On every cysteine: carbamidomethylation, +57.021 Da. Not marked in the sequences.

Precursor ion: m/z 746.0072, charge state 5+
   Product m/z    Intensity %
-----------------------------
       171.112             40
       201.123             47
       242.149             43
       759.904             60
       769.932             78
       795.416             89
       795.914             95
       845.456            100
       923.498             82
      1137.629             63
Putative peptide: GLAHPLKPVVQLGGNGLTEGVVAEIDNALSHHELIK
ID confidence: 60%
Neutral mass: 3725.000 Da
Peaks accounted for: b2 (171.112) | int LS (201.123) | b3 (242.149) | y13++ (759.904) | y14++ (795.416) | y14++ M+1 (795.914) | y7-H2O (845.456)

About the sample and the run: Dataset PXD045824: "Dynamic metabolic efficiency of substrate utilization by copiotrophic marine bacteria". The study's record names Alteromonas macleodii and Ruegeria pomeroyi DSS-3. Sample conditions: strain: DSS-3; material: cells; medium: acetate. Protein digestion was performed with trypsin. The peptides were measured on Orbitrap Fusion.